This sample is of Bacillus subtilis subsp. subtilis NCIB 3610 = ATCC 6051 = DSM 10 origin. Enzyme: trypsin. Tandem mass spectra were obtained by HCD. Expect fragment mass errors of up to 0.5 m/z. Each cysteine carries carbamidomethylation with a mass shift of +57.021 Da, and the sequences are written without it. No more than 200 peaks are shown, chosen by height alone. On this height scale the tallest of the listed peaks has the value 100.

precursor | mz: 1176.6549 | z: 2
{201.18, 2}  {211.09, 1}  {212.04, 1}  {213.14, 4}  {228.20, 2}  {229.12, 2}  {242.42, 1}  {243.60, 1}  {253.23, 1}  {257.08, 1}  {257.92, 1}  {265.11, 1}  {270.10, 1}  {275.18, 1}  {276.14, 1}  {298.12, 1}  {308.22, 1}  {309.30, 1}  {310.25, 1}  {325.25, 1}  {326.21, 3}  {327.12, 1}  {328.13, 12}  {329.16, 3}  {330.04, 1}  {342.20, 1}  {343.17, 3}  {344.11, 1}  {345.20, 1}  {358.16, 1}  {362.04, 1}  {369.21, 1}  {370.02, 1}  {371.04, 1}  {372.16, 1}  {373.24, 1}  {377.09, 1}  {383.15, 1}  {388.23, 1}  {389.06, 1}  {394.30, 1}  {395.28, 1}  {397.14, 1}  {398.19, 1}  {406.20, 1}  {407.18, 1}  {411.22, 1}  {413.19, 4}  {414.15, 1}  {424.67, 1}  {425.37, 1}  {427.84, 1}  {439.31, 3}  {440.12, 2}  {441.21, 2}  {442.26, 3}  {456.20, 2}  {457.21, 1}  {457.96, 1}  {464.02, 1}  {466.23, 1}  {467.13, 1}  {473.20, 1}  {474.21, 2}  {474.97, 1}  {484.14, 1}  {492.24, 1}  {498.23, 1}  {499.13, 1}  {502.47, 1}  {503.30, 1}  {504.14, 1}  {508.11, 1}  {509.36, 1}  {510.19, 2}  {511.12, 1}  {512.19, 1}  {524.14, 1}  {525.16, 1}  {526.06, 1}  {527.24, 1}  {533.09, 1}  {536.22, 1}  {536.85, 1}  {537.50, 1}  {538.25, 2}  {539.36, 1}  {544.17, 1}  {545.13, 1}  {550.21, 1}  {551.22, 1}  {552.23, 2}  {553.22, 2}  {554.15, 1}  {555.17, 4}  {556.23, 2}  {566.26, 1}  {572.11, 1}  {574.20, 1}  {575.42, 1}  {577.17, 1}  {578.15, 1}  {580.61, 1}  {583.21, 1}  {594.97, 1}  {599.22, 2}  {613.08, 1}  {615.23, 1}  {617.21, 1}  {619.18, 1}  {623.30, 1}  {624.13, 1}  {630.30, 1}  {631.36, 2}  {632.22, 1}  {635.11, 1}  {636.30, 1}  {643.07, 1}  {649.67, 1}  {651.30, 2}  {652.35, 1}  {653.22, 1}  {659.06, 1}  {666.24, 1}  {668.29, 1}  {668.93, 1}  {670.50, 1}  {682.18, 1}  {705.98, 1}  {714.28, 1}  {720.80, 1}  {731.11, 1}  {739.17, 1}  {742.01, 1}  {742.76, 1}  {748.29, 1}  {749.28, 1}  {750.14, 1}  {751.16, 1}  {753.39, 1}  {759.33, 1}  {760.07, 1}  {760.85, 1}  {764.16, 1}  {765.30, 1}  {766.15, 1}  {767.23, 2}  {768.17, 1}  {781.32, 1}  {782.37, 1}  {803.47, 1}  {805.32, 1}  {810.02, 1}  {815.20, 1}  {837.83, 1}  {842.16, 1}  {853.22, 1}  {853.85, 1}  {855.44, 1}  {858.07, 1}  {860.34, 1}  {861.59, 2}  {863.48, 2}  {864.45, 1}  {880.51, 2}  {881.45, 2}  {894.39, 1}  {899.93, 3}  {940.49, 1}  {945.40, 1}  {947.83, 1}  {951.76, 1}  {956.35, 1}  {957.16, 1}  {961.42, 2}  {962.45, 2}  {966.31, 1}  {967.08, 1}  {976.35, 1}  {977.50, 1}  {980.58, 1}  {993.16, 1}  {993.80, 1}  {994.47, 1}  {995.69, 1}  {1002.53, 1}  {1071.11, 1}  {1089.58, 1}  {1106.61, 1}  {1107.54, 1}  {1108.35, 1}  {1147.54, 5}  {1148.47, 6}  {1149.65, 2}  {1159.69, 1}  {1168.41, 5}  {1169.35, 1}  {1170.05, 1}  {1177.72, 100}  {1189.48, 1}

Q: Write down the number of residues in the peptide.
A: Its length is 21 residues.

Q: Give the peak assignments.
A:
275.18 → y2
388.23 → y3
503.30 → y4
631.36 → y6
759.33 → y7
860.34 → y8
961.42 → y9
1147.54 → y10
213.14 → b2
328.13 → b3
441.21 → b4
555.17 → b5
767.23 → b7
880.51 → b8
1106.61 → b10
538.25 → b5-NH3
749.28 → b7-H2O
863.48 → b8-NH3
1089.58 → b10-NH3
413.19 → a4
527.24 → a5
1168.41 → p-NH3^2
539.36 → b5-NH3 isotope
556.23 → b5 isotope
750.14 → b7-H2O isotope
768.17 → b7 isotope
864.45 → b8-NH3 isotope

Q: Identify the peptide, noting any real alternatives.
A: VIDLNPDLIIVWTTQGADIKK (confidence 0.90)